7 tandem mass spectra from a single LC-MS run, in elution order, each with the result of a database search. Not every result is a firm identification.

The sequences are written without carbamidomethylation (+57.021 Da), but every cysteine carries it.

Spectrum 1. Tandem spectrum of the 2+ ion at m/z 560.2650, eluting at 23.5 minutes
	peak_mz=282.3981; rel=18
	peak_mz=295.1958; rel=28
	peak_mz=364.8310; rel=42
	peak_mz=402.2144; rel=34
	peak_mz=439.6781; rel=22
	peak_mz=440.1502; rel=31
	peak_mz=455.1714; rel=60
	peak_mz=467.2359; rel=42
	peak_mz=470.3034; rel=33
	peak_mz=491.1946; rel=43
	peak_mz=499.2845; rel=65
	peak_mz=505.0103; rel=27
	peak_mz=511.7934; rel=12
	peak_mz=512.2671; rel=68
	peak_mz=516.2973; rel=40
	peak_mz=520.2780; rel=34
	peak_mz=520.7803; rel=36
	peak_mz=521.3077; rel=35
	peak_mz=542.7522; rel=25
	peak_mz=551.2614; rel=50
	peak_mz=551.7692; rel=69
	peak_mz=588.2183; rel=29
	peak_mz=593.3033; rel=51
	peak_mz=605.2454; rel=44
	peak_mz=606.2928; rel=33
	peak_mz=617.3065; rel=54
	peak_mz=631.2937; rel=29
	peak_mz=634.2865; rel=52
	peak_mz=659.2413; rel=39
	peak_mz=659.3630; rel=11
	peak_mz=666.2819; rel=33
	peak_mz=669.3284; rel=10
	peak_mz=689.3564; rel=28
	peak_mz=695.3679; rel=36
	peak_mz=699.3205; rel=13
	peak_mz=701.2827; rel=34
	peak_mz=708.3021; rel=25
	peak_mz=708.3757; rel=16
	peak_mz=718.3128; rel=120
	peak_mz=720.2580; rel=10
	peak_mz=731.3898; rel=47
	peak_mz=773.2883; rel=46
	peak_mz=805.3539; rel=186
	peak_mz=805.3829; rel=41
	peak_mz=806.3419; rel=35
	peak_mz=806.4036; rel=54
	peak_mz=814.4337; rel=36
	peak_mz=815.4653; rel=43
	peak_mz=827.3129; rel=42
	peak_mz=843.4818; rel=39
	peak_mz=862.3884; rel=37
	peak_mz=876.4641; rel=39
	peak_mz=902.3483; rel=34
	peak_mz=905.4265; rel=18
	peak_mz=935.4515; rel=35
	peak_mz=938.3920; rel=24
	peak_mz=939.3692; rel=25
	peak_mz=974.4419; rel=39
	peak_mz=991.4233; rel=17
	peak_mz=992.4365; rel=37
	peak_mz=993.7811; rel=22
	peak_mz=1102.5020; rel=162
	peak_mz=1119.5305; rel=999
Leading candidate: KWSLNTY[Phospho]K
Confidence: very likely, 90%
Calculated monoisotopic mass: 1118.5162 Da; Protein match: Arfaptin-1 (ARFIP1, P53367)
Matched peaks: 491.1946 = y3 +TY[Phospho]K | 718.3128 = y5 +LN | 805.3539 = y6 +S | 991.4233 = y7 +W | 402.2144 = b3 +KWS | 701.2827 = y5-NH3 | 551.2614 = precursor-H2O++ | 1119.5305 = precursor

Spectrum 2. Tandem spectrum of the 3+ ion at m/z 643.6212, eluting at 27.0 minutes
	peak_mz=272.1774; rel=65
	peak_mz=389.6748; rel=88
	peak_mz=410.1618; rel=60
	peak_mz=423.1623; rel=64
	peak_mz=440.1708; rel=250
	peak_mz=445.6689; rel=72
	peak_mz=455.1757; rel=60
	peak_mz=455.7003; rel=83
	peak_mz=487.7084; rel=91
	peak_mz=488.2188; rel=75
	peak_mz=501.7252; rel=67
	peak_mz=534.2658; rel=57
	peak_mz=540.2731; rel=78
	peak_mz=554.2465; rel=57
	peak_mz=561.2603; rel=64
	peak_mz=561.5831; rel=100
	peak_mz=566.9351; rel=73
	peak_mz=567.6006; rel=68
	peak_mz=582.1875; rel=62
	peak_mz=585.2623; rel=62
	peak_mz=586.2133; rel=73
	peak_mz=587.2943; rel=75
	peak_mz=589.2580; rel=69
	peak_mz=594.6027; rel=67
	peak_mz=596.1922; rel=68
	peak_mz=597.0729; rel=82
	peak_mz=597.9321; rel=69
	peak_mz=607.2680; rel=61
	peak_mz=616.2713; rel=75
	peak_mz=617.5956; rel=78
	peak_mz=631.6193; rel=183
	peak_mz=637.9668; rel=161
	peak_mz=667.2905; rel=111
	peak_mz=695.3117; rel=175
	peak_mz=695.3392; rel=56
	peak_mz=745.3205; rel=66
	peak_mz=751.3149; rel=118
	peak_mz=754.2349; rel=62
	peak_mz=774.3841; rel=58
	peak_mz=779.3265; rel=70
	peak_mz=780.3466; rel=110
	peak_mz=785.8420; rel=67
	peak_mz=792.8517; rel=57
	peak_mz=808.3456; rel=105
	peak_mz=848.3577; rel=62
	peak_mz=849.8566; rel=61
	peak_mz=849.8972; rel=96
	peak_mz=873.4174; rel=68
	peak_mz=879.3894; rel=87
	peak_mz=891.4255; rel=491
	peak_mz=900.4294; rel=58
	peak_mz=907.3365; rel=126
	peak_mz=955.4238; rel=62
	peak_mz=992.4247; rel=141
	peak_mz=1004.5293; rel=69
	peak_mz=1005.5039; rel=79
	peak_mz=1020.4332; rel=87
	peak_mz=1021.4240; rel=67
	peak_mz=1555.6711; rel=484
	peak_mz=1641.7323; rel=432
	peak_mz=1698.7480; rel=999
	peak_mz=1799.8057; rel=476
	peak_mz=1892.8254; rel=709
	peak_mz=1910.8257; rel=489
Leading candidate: ETGGTY[Phospho]HVILDESHYK
Confidence: very likely, 85%
Calculated monoisotopic mass: 1927.8353 Da
Matched peaks: 534.2658 = y4 | 389.6748 = y6++ +DE | 891.4255 = y7 +L | 792.8517 = y12++ | 1641.7323 = y13 +G | 1698.7480 = y14 +G | 1799.8057 = y15 +T | 873.4174 = y7-H2O | 907.3365 = b8-H2O | 1020.4332 = b9-H2O

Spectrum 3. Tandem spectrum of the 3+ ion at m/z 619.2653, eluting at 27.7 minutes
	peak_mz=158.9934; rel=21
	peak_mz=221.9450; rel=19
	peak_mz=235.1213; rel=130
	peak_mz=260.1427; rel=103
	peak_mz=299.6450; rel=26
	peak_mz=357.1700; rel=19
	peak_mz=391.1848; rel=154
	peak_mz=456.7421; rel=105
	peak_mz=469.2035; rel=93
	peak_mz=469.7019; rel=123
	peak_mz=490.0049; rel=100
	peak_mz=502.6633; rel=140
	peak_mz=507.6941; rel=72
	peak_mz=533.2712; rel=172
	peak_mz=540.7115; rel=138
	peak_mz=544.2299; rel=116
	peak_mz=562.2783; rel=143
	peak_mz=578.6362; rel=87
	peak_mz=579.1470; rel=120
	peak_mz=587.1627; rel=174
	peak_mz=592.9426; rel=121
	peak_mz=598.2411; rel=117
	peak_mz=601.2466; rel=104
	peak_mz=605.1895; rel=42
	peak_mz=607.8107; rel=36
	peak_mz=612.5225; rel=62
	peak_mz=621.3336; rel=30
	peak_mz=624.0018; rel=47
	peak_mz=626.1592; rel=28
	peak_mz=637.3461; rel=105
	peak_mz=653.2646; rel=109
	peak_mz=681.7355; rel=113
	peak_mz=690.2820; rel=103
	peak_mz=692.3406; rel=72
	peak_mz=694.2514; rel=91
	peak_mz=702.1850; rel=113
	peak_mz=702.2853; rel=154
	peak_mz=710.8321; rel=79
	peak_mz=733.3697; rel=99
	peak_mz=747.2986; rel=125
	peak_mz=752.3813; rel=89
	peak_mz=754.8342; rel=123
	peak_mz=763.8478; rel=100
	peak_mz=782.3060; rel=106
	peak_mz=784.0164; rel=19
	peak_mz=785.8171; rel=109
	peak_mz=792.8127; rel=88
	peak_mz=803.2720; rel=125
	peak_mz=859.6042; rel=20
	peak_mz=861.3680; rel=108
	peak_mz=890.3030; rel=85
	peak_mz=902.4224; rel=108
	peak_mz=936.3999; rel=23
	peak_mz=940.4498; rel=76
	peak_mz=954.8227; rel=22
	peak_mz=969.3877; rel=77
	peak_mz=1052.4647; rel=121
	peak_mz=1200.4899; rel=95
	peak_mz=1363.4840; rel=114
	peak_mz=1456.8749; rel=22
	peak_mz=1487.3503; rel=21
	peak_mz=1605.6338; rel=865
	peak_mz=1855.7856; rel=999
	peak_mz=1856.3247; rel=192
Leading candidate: HLPESLY[Phospho]PHTY[Phospho]NPK
Confidence: very likely, 85%
Calculated monoisotopic mass: 1854.7743 Da; Protein match: DNA topoisomerase 2-binding protein 1 (TOPBP1, Q92547)
Matched peaks: 601.2466 = y4 | 702.2853 = y5 +T | 936.3999 = y7 +PH | 690.2820 = y10++ +SLY[Phospho] | 1605.6338 = y12 +PE | 1855.7856 = precursor

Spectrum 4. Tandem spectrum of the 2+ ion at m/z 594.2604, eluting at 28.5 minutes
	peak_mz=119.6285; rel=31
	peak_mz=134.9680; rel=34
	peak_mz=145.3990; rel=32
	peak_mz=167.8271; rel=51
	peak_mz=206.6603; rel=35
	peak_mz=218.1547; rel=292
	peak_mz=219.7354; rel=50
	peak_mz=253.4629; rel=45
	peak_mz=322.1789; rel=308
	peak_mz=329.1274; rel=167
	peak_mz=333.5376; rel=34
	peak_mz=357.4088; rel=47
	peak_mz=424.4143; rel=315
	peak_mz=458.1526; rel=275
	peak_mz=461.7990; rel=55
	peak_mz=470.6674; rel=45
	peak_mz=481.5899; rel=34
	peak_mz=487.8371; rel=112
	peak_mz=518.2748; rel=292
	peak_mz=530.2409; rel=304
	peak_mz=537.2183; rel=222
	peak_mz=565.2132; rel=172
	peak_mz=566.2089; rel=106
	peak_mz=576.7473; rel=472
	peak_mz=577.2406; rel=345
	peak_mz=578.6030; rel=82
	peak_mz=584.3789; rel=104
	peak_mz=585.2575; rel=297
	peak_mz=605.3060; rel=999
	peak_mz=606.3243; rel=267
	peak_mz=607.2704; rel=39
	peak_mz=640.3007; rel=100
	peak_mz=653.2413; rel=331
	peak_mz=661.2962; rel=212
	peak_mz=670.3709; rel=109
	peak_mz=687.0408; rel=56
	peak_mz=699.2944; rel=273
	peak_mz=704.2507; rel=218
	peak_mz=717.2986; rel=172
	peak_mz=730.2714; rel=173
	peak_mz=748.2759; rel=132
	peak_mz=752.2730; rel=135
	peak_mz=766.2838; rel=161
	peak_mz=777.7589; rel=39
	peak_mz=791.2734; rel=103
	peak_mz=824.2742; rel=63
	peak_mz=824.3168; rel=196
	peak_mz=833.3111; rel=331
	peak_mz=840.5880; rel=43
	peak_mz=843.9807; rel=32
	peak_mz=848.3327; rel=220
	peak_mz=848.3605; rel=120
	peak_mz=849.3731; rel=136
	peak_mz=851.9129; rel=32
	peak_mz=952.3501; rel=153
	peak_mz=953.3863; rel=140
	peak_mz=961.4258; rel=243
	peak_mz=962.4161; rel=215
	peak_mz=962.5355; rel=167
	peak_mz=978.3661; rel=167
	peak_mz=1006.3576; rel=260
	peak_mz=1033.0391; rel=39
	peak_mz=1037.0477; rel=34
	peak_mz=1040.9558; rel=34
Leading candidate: EPLY[Phospho]SNWAK
Confidence: near certain, 99%
Calculated monoisotopic mass: 1186.5060 Da; Protein match: Kinesin-like protein KIF1B (KIF1B, O60333)
Matched peaks: 518.2748 = y4 | 605.3060 = y5 +S | 848.3327 = y6 +Y[Phospho] | 961.4258 = y7 +L | 322.1789 = b3-H2O | 565.2132 = b4-H2O | 766.2838 = b6-H2O | 952.3501 = b7-H2O | 585.2575 = precursor-H2O++

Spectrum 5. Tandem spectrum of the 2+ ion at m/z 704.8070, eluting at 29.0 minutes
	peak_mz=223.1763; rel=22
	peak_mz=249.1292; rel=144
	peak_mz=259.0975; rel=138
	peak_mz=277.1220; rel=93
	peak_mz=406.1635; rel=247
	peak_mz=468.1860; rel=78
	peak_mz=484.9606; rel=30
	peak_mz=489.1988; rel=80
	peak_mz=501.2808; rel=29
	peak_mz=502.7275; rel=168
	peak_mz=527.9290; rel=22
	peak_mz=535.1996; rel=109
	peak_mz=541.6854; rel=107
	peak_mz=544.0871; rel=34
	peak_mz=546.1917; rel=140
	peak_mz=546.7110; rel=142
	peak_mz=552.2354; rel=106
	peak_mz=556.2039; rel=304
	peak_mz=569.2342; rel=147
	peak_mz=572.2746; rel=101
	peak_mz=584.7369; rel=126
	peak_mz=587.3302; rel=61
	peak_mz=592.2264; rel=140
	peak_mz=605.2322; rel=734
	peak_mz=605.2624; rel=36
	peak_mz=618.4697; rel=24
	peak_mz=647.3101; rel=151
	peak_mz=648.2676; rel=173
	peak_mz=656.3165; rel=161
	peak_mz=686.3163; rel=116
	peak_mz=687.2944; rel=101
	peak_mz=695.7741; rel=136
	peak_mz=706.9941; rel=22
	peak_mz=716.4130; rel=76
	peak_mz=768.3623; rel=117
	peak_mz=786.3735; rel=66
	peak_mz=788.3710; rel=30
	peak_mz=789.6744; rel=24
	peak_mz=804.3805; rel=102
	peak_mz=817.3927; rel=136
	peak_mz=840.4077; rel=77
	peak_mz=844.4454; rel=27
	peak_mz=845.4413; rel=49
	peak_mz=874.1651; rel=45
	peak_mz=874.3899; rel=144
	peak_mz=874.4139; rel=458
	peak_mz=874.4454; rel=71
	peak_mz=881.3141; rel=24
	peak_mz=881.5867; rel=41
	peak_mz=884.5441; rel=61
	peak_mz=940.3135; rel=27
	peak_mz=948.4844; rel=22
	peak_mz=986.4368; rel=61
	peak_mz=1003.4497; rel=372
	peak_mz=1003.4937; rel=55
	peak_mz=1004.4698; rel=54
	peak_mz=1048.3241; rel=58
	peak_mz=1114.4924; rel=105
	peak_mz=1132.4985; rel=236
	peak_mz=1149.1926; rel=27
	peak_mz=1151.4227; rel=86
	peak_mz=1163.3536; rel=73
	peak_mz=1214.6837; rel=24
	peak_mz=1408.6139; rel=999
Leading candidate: EFEEGLVSQY[Phospho]K
Confidence: near certain, 99%
Calculated monoisotopic mass: 1407.5959 Da; Protein match: Nucleolar complex protein 3 homolog (NOC3L, Q8WTT2)
Matched peaks: 605.2322 = y4 | 817.3927 = y6 +LV | 874.4139 = y7 +G | 1003.4497 = y8 +E | 1132.4985 = y9 +E | 277.1220 = b2 +EF | 406.1635 = b3 +E | 535.1996 = b4 +E | 592.2264 = b5 +G | 804.3805 = b7 +LV | 986.4368 = y8-NH3 | 1114.4924 = y9-H2O | 687.2944 = b6-H2O | 786.3735 = b7-H2O | 1408.6139 = precursor

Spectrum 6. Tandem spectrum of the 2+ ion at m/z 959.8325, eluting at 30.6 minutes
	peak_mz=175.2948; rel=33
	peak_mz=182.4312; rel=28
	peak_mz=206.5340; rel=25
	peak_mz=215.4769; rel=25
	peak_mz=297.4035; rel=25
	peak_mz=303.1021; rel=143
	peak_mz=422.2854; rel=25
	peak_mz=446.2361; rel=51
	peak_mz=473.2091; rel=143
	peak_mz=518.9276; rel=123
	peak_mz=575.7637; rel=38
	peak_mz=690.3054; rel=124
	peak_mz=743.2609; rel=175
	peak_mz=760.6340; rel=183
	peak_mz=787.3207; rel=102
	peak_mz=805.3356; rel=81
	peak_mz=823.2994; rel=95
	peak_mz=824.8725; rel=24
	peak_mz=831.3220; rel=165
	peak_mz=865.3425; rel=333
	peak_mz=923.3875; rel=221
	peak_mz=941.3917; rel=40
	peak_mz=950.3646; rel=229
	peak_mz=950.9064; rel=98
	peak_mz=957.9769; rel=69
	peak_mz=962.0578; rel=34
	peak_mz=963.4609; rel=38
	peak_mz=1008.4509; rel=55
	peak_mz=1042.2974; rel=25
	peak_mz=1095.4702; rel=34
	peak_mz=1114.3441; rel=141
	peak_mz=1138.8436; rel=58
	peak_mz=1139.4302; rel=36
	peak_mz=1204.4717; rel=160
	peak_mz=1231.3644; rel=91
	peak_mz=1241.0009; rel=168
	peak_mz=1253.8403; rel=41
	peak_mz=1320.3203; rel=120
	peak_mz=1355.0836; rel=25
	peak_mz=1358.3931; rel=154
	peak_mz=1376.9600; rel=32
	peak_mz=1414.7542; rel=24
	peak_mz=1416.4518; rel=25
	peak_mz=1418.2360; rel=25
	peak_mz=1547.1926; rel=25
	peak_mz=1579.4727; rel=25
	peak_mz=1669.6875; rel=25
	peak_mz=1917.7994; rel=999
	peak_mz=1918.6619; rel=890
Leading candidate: GLFQDEDSCSDCSY[Phospho]R
Confidence: likely, 70%
Not ruled out: GLFQDEDSCSDCS[Phospho]YR - long shot, 15%
These differ only in where the modification sits.
Protein match: SHC SH2 domain-binding protein 1 (SHCBP1, Q8NEM2)
Matched peaks, taking the likeliest candidate: 1114.3441 = y8 | 1358.3931 = y10 +ED | 446.2361 = b4 | 690.3054 = b6 +DE | 805.3356 = b7 +D | 1139.4302 = b10 +SCS | 787.3207 = b7-H2O | 1918.6619 = precursor

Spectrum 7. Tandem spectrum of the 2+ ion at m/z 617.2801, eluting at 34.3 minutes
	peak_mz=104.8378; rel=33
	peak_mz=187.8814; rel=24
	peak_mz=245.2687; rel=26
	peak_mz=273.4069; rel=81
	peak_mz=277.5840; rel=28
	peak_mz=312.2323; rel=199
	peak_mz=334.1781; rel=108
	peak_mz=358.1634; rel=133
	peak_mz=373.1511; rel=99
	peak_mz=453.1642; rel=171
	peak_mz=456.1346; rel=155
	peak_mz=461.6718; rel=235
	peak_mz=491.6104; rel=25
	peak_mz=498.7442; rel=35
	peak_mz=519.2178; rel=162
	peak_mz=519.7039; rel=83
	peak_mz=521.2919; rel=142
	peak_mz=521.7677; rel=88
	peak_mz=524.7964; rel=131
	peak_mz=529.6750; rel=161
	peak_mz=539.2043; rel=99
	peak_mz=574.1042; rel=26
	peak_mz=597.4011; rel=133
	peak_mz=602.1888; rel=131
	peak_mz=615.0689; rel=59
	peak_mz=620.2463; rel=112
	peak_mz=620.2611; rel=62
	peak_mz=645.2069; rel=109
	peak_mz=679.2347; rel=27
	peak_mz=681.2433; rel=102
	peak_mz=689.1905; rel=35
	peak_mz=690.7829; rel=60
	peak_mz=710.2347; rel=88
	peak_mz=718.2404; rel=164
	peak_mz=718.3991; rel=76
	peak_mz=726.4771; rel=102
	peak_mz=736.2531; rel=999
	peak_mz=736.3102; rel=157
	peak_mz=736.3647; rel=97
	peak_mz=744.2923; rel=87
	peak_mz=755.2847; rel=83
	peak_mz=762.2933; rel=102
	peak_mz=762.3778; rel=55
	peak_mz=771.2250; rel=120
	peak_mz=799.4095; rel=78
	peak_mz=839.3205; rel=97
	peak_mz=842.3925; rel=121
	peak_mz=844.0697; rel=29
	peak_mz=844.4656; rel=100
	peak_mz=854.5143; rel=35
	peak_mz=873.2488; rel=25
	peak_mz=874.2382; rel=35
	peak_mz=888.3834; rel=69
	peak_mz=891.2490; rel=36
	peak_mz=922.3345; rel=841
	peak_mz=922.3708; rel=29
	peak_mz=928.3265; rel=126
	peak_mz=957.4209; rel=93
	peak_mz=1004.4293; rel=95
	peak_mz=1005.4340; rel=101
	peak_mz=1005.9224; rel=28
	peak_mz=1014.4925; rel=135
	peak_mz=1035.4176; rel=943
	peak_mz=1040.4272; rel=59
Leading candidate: VVLWGSDY[Phospho]SK
Confidence: very likely, 90%
Calculated monoisotopic mass: 1232.5479 Da; Protein match: Echinoderm microtubule-associated protein-like 2 (EML2, O95834)
Matched peaks: 679.2347 = y5 | 736.2531 = y6 +G | 922.3345 = y7 +W | 461.6718 = y7++ | 1035.4176 = y8 +L | 312.2323 = b3 +VVL | 718.2404 = y6-H2O

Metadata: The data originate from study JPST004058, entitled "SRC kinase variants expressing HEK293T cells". Species of origin: Homo sapiens. Sample details: strain: HEK293T; material: cell lysate; extract: TiO2 phosphopeptide enrichment. The protease used was trypsin.